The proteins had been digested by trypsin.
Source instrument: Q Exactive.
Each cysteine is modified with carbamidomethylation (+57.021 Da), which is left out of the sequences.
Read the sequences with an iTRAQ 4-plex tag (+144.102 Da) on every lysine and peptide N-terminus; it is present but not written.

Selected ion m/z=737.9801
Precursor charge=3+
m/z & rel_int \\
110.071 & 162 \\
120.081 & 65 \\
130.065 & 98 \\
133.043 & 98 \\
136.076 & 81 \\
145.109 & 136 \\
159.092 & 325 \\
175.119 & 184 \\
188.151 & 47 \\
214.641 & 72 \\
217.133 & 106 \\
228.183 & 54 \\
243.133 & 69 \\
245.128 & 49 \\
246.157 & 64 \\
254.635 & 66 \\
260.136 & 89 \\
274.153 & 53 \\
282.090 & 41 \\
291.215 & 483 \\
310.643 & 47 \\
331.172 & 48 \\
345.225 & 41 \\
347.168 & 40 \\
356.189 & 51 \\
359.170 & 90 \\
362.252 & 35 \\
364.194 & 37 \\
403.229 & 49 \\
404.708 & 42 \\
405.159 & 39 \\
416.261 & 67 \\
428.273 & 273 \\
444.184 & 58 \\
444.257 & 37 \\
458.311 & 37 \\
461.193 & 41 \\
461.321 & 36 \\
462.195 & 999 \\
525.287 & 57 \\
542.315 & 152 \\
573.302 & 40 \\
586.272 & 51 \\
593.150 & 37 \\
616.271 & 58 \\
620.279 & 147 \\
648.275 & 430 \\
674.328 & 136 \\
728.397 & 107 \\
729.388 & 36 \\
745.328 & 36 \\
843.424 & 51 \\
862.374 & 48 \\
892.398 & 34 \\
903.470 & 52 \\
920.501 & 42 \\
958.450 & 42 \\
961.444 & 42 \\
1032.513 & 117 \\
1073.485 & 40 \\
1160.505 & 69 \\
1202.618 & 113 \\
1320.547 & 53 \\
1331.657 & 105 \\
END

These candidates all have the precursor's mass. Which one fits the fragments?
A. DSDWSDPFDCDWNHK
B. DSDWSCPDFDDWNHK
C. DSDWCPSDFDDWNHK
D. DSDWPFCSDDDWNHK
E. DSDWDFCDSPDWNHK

DSDWPFCSDDDWNHK, labeled D.

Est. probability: 0.99
Labelled peaks: 110.071 [H immonium], 120.081 [F immonium], 133.043 [C(cam) immonium], 145.109 [intact tag], 159.092 [W immonium], 214.641 [y2++], 217.133 [internal PF-CO], 245.128 [internal PF], 260.136 [b1+], 291.215 [y1+], 347.168 [b2+], 356.189 [y4-NH3++], 405.159 [internal PFC], 428.273 [y2+], 444.184 [b3-H2O+], 462.195 [b3+], 525.287 [y3-NH3+], 542.315 [y3+], 620.279 [a4+], 648.275 [b4+], 728.397 [y4+], 745.328 [b5+], 843.424 [y5+], 892.398 [b6+], 958.450 [y6+], 1073.485 [y7+], 1160.505 [y8+], 1320.547 [y9+]